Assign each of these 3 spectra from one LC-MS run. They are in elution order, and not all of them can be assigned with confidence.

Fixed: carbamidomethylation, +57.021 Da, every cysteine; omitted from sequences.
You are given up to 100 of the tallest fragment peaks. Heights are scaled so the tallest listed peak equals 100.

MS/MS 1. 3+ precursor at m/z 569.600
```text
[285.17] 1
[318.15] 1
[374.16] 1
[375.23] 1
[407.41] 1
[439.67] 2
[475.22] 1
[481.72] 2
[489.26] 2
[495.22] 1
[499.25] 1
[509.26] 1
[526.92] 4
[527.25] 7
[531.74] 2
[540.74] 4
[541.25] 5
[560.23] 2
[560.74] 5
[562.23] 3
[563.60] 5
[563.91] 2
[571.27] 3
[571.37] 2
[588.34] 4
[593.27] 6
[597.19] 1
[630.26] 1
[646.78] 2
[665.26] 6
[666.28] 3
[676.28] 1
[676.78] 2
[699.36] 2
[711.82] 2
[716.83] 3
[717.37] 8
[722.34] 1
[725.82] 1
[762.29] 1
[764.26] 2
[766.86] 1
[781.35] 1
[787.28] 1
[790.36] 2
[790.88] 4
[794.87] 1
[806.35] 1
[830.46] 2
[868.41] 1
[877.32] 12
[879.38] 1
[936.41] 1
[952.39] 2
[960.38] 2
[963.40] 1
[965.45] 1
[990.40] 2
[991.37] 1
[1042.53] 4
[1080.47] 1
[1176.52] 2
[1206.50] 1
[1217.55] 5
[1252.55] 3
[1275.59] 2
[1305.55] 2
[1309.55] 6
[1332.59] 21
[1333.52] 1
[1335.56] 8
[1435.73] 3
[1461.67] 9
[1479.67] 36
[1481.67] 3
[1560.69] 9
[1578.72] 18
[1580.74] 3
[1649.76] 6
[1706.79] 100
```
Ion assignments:
375.23 → y3
489.26 → y4
588.34 → y5
717.37 → y6
830.46 → y7
1042.53 → y9
1309.55 → y11
711.82 → y12++
1479.67 → y13
1578.72 → y14
1649.76 → y15
665.26 → b7
877.32 → b9
990.40 → b10
1332.59 → b13
1560.69 → b15
699.36 → y6-H2O
646.78 → y11-NH3++
1461.67 → y13-H2O
781.35 → y14-NH3++
563.60 → precursor-H2O+++
563.91 → precursor-NH3+++
1706.79 → precursor
Best match: GAVGINDPDIEVNVEK, carrying a calcium ion in place of two protons (+37.947 Da) at an undetermined site, probability 90%

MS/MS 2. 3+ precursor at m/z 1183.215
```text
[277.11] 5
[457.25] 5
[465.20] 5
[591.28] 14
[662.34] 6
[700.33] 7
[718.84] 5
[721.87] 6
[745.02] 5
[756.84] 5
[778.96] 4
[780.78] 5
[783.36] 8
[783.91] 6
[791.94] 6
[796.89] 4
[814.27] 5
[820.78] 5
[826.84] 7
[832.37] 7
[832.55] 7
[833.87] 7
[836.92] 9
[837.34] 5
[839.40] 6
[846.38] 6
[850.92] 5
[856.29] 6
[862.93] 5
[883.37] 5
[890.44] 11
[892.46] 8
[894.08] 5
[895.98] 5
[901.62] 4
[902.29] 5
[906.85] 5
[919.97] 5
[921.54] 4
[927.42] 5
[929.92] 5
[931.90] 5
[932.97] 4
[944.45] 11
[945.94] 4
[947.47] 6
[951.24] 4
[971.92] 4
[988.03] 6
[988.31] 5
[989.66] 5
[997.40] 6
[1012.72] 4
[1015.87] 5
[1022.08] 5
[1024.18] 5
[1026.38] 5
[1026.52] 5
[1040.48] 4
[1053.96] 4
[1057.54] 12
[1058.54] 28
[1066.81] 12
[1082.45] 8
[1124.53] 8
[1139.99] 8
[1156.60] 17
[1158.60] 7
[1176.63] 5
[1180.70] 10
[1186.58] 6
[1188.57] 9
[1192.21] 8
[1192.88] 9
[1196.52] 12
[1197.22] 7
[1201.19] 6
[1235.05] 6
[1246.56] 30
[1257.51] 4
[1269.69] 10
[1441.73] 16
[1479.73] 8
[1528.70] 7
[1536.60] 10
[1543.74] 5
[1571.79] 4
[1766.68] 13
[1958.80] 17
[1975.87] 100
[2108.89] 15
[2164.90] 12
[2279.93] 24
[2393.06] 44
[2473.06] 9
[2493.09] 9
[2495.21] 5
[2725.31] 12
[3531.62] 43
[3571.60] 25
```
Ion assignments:
591.28 → y6
883.37 → y18++
1975.87 → y20
1053.96 → y21++
1082.45 → y22++
1139.99 → y23++
1196.52 → y24++
700.33 → b7
944.45 → b9
1057.54 → b10
1156.60 → b11
1269.69 → b12
1441.73 → b14
2473.06 → y25-H2O
927.42 → b9-NH3
Best match: AIGQSNEMLIVIDGMPINN[Deamidated]GNNTNDGTTAQSSGGR, probability 50% or AIGQSNEMLIVIDGMPINNGNN[Deamidated]TNDGTTAQSSGGR, probability 10% or AIGQSNEMLIVIDGMPINNGN[Deamidated]NTNDGTTAQSSGGR, probability 10% or AIGQSNEMLIVIDGMPIN[Deamidated]NGNNTNDGTTAQSSGGR, probability 10%
Localization is not certain.

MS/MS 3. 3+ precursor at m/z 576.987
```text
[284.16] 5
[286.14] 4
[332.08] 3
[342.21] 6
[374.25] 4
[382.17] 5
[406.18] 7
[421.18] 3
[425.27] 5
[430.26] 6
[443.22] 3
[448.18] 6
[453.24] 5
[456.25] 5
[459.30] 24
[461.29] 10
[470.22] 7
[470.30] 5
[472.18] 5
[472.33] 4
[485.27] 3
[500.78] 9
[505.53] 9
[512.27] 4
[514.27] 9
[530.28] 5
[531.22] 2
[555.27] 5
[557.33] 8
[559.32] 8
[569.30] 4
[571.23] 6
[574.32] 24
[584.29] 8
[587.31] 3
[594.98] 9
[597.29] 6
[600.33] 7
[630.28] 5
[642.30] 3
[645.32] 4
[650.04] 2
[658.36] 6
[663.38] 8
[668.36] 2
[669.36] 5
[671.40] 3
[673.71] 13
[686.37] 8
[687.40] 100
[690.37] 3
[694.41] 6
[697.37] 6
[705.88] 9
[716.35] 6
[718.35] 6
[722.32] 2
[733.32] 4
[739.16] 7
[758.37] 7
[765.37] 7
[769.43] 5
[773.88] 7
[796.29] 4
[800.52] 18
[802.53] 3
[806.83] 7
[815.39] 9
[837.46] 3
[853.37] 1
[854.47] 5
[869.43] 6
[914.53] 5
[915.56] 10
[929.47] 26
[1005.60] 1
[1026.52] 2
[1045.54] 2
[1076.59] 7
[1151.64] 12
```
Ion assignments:
459.30 → y4
574.32 → y5
687.40 → y6
914.53 → y8
600.33 → y11++
530.28 → b5
587.31 → b6
686.37 → b7
929.47 → b9
705.88 → y13-NH3++
284.16 → b3-H2O
512.27 → b5-H2O
569.30 → b6-H2O
668.36 → b7-H2O
286.14 → internal VEG
Best match: TSLVEGVENILN[Deamidated]LQAK, probability 98%
Calculated mass: 1727.9305 Da; Backbone bonds with an ion: 8 of 15

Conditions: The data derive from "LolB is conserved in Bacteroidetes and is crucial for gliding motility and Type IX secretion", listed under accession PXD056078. Biological source: Flavobacterium johnsoniae. Enzyme: trypsin. The peptides were measured on timsTOF Pro.